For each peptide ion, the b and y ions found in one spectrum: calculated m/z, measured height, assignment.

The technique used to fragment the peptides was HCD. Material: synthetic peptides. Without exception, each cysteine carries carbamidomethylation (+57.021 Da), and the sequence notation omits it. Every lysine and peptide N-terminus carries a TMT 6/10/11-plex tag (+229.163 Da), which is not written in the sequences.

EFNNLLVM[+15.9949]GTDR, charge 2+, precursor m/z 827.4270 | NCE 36
m=175.119;h=100 [y1+] m=290.146;h=12 [y2+] m=359.213;h=66 [b1+]
m=391.194;h=4 [y3+] m=448.215;h=25 [y4+] m=506.281;h=22 [b2+]
m=595.250;h=5 [y5+] m=620.324;h=24 [b3+] m=694.319;h=2 [y6+]
m=734.367;h=74 [b4+] m=807.403;h=4 [y7+] m=847.451;h=85 [b5+]
m=960.535;h=84 [b6+] m=1034.530;h=4 [y9+] m=1059.604;h=44 [b7+]
m=1148.573;h=4 [y10+] m=1295.641;h=4 [y11+] m=1479.735;h=6 [b11+]

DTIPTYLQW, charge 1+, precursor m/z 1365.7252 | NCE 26
m=333.156;h=3 [y2+] m=345.197;h=6 [b1+] m=446.245;h=17 [b2+]
m=559.329;h=100 [b3+] m=609.303;h=1 [y4+] m=656.382;h=4 [b4+]
m=757.429;h=18 [b5+] m=807.404;h=56 [y6+] m=920.493;h=48 [b6+]
m=1021.535;h=2 [y8+] m=1033.577;h=72 [b7+] m=1161.635;h=73 [b8+]

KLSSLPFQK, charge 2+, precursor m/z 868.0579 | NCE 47
m=376.276;h=57 [y1+] m=437.792;h=15 [b4++] m=494.334;h=3 [b5++]
m=504.334;h=26 [y2+] m=587.428;h=100 [b1+] m=651.403;h=10 [y3+]
m=700.512;h=29 [b2+] m=748.456;h=52 [y4+] m=787.544;h=35 [b3+]
m=861.540;h=4 [y5+] m=874.576;h=42 [b4+] m=987.660;h=13 [b5+]

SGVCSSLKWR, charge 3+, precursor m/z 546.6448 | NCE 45
m=175.119;h=100 [y1+] m=317.202;h=23 [b1+] m=361.198;h=16 [y2+]
m=374.224;h=69 [b2+] m=416.274;h=3 [y4++] m=459.790;h=3 [y5++]
m=473.292;h=73 [b3+] m=503.306;h=5 [y6++] m=583.321;h=4 [y7++]
m=633.323;h=25 [b4+] m=639.368;h=9 [b8++] m=661.366;h=8 [y9++]
m=718.456;h=5 [y3+] m=720.355;h=20 [b5+] m=807.387;h=24 [b6+]
m=918.572;h=5 [y5+] m=920.471;h=12 [b7+] m=1005.604;h=9 [y6+]
m=1165.635;h=19 [y7+]

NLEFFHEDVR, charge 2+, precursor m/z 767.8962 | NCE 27
m=175.119;h=10 [y1+] m=274.187;h=100 [y2+] m=344.213;h=9 [b1+]
m=389.214;h=6 [y3+] m=457.297;h=6 [b2+] m=509.271;h=2 [b6++]
m=518.257;h=1 [y4+] m=573.793;h=3 [b7++] m=586.340;h=11 [b3+]
m=631.306;h=10 [b8++] m=655.316;h=3 [y5+] m=680.840;h=4 [b9++]
m=733.408;h=8 [b4+] m=802.384;h=3 [y6+] m=880.477;h=7 [b5+]
m=949.453;h=6 [y7+] m=1017.536;h=4 [b6+] m=1078.495;h=4 [y8+]
m=1146.578;h=3 [b7+] m=1191.579;h=4 [y9+] m=1261.605;h=32 [b8+]
m=1360.673;h=2 [b9+]